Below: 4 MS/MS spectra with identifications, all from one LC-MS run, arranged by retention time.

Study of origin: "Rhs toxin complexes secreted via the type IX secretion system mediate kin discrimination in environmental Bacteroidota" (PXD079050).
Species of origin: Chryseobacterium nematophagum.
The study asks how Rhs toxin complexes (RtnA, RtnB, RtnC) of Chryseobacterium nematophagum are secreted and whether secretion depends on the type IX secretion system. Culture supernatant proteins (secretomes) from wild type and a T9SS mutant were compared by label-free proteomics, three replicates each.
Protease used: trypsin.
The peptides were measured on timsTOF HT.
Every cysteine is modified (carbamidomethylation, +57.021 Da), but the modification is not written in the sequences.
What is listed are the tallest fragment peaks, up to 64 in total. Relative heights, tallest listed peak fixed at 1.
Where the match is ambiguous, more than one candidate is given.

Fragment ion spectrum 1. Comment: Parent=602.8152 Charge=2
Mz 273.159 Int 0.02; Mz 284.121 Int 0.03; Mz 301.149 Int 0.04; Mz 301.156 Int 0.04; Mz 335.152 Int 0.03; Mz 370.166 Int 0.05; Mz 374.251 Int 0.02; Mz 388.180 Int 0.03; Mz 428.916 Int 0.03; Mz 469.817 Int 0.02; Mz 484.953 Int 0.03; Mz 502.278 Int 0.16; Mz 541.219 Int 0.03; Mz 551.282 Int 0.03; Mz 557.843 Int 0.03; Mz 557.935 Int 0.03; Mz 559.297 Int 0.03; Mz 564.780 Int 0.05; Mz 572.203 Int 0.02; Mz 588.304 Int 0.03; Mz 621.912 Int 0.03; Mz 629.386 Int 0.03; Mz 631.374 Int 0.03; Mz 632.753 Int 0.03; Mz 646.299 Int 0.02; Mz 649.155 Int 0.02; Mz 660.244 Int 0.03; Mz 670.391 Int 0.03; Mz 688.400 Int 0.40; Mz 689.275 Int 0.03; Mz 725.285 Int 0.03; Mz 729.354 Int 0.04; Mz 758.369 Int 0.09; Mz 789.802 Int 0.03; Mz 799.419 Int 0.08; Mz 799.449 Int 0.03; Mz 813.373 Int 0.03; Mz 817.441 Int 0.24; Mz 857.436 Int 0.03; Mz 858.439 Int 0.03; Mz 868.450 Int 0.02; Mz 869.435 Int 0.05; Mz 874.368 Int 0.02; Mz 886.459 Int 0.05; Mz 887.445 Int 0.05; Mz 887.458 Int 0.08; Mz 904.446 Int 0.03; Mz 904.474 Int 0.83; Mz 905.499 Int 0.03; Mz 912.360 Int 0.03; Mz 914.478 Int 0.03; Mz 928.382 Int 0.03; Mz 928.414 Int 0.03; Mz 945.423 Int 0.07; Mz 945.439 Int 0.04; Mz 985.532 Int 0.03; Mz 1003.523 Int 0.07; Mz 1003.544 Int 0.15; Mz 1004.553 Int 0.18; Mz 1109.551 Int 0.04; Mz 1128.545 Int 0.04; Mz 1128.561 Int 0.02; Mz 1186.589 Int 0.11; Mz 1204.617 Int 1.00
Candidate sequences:
1. SNVSEGKENLK (99%)
Bond coverage: 7 of 10 | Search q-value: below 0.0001
Peaks accounted for: 273.159 (a3); 284.121 (b3-NH3); 301.149 (b3); 370.166 (b4-H2O); 388.180 (b4); 502.278 (y9++); 559.297 (y10++); 631.374 (y5); 670.391 (y6-H2O); 688.400 (y6); 799.419 (y7-H2O); 813.373 (b8-H2O); 817.441 (y7); 886.459 (y8-H2O); 887.445 (y8-NH3); 904.474 (y8); 928.414 (b9-NH3); 945.423 (b9); 985.532 (y9-H2O); 1003.544 (y9); 1004.553 (y9 isotope); 1204.617 (prec)

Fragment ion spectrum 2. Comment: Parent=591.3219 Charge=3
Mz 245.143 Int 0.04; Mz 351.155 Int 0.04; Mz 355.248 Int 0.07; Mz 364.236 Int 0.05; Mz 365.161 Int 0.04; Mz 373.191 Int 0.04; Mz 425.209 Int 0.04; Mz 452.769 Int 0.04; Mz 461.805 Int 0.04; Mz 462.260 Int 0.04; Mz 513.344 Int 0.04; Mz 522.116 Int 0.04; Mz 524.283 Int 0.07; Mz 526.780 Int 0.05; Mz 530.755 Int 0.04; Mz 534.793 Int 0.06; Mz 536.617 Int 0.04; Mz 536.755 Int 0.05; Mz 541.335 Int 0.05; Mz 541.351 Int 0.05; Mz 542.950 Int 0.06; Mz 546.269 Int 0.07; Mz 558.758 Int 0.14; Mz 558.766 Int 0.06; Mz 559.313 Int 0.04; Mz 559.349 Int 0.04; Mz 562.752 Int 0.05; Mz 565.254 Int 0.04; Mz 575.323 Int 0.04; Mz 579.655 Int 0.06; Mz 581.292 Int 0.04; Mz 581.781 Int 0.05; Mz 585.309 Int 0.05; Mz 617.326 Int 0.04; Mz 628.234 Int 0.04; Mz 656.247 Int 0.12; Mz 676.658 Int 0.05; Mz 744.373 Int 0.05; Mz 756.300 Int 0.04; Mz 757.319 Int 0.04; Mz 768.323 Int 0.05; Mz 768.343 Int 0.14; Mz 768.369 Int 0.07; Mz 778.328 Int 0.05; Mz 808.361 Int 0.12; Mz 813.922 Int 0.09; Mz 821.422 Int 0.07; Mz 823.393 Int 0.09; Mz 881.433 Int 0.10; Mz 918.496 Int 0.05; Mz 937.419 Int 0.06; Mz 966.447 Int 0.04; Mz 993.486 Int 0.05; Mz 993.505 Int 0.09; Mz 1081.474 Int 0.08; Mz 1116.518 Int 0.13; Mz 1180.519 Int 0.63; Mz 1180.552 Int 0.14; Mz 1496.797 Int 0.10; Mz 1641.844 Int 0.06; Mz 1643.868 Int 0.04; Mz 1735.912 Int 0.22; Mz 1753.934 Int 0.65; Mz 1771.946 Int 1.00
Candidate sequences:
1. RVVVSHTGIFRDEEK (90%)
Bond coverage: 5 of 14 | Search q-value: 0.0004
Peaks accounted for: 355.248 (b3); 541.351 (b5); 585.309 (prec-H2O+++); 823.393 (y6); 993.505 (y8); 1496.797 (b13); 1771.946 (prec)

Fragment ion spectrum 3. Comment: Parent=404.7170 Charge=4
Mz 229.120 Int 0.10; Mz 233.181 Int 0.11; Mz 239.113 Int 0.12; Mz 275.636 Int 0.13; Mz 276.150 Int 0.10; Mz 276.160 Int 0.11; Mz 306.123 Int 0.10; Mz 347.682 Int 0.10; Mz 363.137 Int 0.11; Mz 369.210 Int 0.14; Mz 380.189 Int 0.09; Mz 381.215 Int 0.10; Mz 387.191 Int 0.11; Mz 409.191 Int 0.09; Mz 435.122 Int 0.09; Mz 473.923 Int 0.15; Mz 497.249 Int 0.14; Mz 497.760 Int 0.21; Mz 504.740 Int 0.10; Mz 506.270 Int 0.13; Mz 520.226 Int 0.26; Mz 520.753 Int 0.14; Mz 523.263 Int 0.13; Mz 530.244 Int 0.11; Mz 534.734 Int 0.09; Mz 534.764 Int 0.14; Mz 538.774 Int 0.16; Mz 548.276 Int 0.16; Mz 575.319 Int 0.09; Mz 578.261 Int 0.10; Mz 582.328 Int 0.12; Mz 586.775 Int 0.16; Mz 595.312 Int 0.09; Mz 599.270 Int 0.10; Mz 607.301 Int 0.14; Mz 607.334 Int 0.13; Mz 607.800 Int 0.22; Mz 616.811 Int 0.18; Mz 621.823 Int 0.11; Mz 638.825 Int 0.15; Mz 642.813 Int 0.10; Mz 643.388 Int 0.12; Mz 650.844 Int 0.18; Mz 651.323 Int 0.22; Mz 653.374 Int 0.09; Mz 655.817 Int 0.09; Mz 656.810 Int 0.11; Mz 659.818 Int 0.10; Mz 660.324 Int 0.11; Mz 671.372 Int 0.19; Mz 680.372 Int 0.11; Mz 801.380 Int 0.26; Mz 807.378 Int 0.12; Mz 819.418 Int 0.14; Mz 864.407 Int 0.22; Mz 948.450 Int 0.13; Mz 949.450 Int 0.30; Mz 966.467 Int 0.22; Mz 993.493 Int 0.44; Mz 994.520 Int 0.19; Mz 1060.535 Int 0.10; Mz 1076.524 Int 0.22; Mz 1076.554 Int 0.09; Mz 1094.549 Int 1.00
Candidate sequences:
1. VVVSHTGIFRDEEK (99%)
Bond coverage: 7 of 13 | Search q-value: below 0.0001
Peaks accounted for: 276.160 (y2); 387.191 (y3-H2O); 497.249 (y8++); 506.270 (y13+++); 520.226 (y4); 538.774 (y9-H2O++); 607.301 (y10-H2O++); 607.800 (y10-NH3++); 659.818 (y11++); 660.324 (y11++ isotope); 680.372 (b7); 993.493 (y8); 1076.524 (y9-H2O); 1094.549 (y9)

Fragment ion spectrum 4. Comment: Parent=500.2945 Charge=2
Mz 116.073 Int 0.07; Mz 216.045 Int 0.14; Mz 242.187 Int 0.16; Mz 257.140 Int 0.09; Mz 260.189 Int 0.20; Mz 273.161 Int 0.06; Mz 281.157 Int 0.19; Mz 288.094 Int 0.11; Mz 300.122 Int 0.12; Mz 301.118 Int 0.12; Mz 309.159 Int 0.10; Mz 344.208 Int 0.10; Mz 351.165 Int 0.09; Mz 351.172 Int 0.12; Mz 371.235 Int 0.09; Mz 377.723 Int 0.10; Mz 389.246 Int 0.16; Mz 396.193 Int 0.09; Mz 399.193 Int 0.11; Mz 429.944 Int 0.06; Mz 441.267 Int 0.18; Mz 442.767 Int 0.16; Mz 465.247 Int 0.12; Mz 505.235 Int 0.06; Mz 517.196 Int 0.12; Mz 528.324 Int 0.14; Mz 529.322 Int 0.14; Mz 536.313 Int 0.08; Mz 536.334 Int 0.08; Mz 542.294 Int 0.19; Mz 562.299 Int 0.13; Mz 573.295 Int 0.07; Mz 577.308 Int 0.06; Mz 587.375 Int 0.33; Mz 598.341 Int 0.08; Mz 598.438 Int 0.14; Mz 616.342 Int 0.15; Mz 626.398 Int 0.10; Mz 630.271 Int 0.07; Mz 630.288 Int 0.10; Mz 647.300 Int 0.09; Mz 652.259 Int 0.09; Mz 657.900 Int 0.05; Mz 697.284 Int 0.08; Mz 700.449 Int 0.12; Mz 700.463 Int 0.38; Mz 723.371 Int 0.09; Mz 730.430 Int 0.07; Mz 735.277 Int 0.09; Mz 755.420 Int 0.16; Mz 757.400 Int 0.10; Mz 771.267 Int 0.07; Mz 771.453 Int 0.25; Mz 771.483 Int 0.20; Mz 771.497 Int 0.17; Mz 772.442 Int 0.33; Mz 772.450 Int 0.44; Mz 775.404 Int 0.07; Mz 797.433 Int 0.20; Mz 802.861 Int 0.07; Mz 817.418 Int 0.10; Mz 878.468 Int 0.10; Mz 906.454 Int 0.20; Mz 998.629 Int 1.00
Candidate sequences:
1. NNALVVEIK (90%)
Bond coverage: 4 of 8 | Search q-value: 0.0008
Peaks accounted for: 242.187 (y2-H2O); 371.235 (y3-H2O); 389.246 (y3); 396.193 (b4-NH3); 587.375 (y5); 700.463 (y6); 723.371 (b7-NH3); 771.497 (y7)